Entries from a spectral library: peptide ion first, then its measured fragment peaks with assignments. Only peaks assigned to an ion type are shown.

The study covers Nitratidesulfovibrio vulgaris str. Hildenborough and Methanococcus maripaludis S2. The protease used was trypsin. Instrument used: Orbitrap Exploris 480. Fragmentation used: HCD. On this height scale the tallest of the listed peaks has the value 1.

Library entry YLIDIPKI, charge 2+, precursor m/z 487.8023
132.10=0.01 (y1)
136.08=0.91 (immonium Y)
201.12=0.02 (int. ID-28)
211.14=0.01 (int. IP)
226.16=0.49 (int. PK)
229.12=0.05 (int. ID)
249.16=0.95 (a2)
260.20=0.10 (y2)
277.16=0.34 (b2)
326.17=0.02 (int. DIP)
339.24=0.04 (y3-18)
342.20=0.07 (int. LID)
349.73=0.02 (y6(2+))
357.25=1.00 (y3)
390.24=0.01 (b3)
439.26=0.02 (int. IDIP)
470.34=0.15 (y4)
505.27=0.05 (b4)
567.35=0.02 (y5-18)
585.36=0.23 (y5)
680.44=0.03 (y6-18)
698.45=0.53 (y6)
811.53=0.13 (y7)
Assignment confidence: confident

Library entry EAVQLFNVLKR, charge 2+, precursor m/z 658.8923
101.07=0.11 (immonium Q)
102.06=0.06 (a1)
120.08=0.04 (immonium F)
173.09=0.16 (a2)
175.12=0.27 (y1)
183.08=0.10 (b2-18)
201.09=0.50 (b2)
228.14=0.20 (int. VQ)
242.15=0.04 (int. QL)
282.15=0.16 (b3-18)
299.17=0.12 (int. AVQ)
300.16=0.15 (b3)
303.21=0.07 (y2)
341.22=0.05 (int. VQL)
410.21=0.10 (b4-18)
416.30=0.12 (y3)
428.22=0.14 (b4)
445.28=0.07 (y7(2+))
500.80=0.25 (y8-17(2+))
509.32=0.23 (y8(2+))
515.37=0.07 (y4)
523.29=0.05 (b5-18)
558.85=0.32 (y9(2+))
594.37=0.09 (y10(2+))
629.41=0.36 (y5)
649.88=0.32 (precursor-18(2+))
759.46=0.06 (y6-17)
776.48=1.00 (y6)
872.55=0.04 (y7-17)
889.57=0.84 (y7)
1000.60=0.16 (y8-17)
1017.62=0.75 (y8)
1116.69=0.15 (y9)
Assignment confidence: confident

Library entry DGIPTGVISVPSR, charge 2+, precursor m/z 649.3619
171.11=0.12 (int. GI)
173.06=0.03 (b2)
175.12=0.03 (y1)
181.10=0.02 (int. PT-18)
199.11=0.14 (int. PT)
238.12=0.04 (int. PTG-18)
256.13=0.08 (int. PTG)
258.15=0.07 (a3)
286.14=0.07 (b3)
342.18=0.03 (y3-17)
355.20=0.24 (int. PTGV)
359.20=0.19 (y3)
458.27=0.11 (y4)
468.28=0.10 (int. PTGVI)
497.79=0.05 (y10-18(2+))
506.79=0.84 (y10(2+))
545.31=0.37 (y5)
658.39=0.56 (y6)
757.46=0.08 (y7)
814.48=0.48 (y8)
897.52=0.02 (y9-18)
915.53=0.32 (y9)
994.56=0.03 (y10-18)
995.55=0.02 (y10-17)
1012.58=1.00 (y10)
Assignment confidence: confident

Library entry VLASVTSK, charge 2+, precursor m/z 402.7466
129.10=0.22 (y1-18)
130.09=0.06 (y1-17)
147.11=0.12 (y1)
157.13=0.03 (int. LA-28)
183.11=0.02 (int. VT-18)
185.13=0.04 (int. LA)
185.17=0.62 (a2)
187.11=0.03 (int. SV)
201.12=0.15 (int. VT)
213.16=0.22 (b2)
216.14=0.03 (y2-18)
234.15=0.12 (y2)
240.13=0.05 (int. ASV-18)
258.15=0.02 (int. ASV)
296.67=0.03 (y6(2+))
317.18=0.02 (y3-18)
335.19=0.20 (y3)
353.22=0.03 (b4-18)
359.20=0.05 (int. ASVT)
434.26=0.06 (y4)
521.29=0.18 (y5)
574.32=0.07 (y6-18)
592.33=1.00 (y6)
687.40=0.02 (y7-18)
705.42=0.34 (y7)
Assignment confidence: confident

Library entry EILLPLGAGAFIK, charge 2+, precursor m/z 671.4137
102.06=0.01 (a1)
129.10=0.02 (y1-18)
147.11=0.02 (y1)
183.15=0.03 (int. LP-28)
199.18=0.03 (int. IL-28)
211.14=0.02 (int. LP)
215.14=0.23 (a2)
225.12=0.03 (b2-18)
227.18=0.02 (int. IL)
243.13=0.38 (b2)
260.20=0.01 (y2)
338.21=0.13 (b3-18)
339.21=0.02 (int. PLGA)
356.22=0.34 (b3)
407.27=0.02 (y3)
437.26=0.17 (y9(2+))
441.31=0.02 (a4)
467.26=0.05 (int. PLGAGA)
469.30=0.02 (b4)
478.30=0.01 (y4)
493.81=0.03 (y10(2+))
535.33=0.04 (y5)
606.36=0.02 (y6)
663.38=0.15 (y7)
776.47=0.06 (y8)
873.52=1.00 (y9)
986.60=0.13 (y10)
1099.69=0.11 (y11)
Assignment confidence: confident